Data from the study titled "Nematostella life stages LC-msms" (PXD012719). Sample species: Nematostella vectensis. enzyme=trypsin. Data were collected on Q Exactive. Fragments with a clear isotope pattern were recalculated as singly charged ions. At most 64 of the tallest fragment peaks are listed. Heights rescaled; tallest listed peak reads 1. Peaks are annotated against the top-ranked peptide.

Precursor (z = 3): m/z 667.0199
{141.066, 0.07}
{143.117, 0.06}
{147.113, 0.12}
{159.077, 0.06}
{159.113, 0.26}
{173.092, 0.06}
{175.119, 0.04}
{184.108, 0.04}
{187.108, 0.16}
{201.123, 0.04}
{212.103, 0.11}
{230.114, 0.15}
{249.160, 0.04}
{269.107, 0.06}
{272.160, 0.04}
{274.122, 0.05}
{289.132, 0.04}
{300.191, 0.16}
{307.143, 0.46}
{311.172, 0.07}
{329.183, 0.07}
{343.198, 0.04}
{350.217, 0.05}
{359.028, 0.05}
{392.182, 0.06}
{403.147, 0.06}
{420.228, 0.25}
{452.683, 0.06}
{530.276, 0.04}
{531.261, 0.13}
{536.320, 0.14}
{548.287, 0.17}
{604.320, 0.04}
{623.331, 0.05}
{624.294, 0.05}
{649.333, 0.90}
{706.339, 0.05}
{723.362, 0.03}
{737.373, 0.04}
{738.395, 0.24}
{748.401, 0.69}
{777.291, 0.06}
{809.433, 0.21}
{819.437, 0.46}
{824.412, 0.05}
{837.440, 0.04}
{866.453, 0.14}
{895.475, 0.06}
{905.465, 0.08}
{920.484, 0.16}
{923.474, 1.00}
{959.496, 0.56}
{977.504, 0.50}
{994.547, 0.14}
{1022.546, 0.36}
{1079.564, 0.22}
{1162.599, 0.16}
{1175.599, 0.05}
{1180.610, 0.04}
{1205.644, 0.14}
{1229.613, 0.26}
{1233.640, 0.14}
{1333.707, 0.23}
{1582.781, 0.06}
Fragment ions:
m/z 147.113: y1
m/z 307.143: y2
m/z 420.228: y3
m/z 548.287: y4
m/z 649.333: y5
m/z 748.401: y6
m/z 819.437: y7
m/z 920.484: y8
m/z 977.504: y9
m/z 187.108: b2
m/z 300.191: b3
m/z 536.320: b5
m/z 738.395: b7
m/z 809.433: b8
m/z 866.453: b9
m/z 923.474: b10
m/z 1022.546: b11
m/z 1079.564: b12
m/z 1180.610: b13
m/z 289.132: y2-18
m/z 531.261: y4-17
m/z 959.496: y9-18
m/z 530.276: y10-17^2
m/z 723.362: y15-18^2
m/z 1582.781: y16-18
m/z 905.465: b10-18
m/z 1162.599: b13-18
m/z 1233.640: b14-18
m/z 159.113: a2
m/z 895.475: a10
m/z 994.547: a11
m/z 141.066: internal GT-18
m/z 159.077: internal GT
m/z 173.092: internal TA
m/z 201.123: internal VT
m/z 212.103: internal TQ-18
m/z 230.114: internal TQ
m/z 269.107: internal HM
m/z 272.160: internal TAV
m/z 274.122: internal IC(+57.02)
m/z 311.172: internal VTQ-18
m/z 329.183: internal VTQ
m/z 343.198: internal TQI
m/z 350.217: internal LVH
Candidates, best first:
1) SVLVHMAAGGVGTAVTQIC(+57.02)K (high)
Mods: carbamidomethylation on C19 | Formula: C85H147N25O26S2 | Mass error: -0.6 ppm | Organism: Nematostella vectensis | Observed mass: 1998.038 Da | Residues whose order the peaks leave open: S1-V2, V4-H5, M6-A7